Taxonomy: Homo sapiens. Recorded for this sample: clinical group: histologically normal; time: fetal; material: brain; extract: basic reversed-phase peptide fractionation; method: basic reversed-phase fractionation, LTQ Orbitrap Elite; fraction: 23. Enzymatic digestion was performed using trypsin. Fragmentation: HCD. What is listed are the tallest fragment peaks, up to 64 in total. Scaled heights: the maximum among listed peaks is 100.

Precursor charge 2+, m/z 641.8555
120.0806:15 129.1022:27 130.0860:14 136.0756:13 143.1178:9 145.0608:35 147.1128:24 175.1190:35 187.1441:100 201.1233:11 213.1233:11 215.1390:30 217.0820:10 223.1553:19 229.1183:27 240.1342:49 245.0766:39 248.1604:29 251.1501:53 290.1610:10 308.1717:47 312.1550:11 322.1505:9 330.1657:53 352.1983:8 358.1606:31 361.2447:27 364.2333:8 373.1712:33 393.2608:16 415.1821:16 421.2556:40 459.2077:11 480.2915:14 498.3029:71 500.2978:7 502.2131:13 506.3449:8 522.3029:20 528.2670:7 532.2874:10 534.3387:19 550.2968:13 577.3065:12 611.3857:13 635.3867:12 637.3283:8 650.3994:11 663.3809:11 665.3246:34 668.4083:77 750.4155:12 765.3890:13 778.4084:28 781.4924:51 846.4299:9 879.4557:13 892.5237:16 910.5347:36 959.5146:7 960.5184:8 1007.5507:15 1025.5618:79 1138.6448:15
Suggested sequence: (+43.01)-TLDELGIHLTK
How sure: 0.99
Modified residues: carbamylation on the N-terminus
Formula: C56H95N15O19
Error: +2.8 ppm
Matched intensity: 71%
Species: Homo sapiens
Precursor neutral mass: 1281.696 Da
Order not shown by the fragments: none
Assignments:
ion	m/z
y1-H2O	129.10
y1-NH3	130.09
b1	145.06
y1	147.11
LT-CO internal	187.14
LD-CO internal	201.12
LT internal	215.14
DE-CO internal	217.08
IH-CO internal	223.16
LD internal	229.12
b2-H2O	240.13
DE internal	245.08
y2	248.16
IH internal	251.15
GIH internal	308.17
HLT internal	352.20
LDE internal	358.16
y3	361.24
IHL internal	364.23
b3	373.17
DELG internal	415.18
LGIH internal	421.26
y4-H2O	480.29
y4	498.30
b4	502.21
y5	611.39
y6-H2O	650.40
y6	668.41
y7	781.49
y8-H2O	892.52
y8	910.53
y9-H2O	1007.55
y9	1025.56
y10	1138.64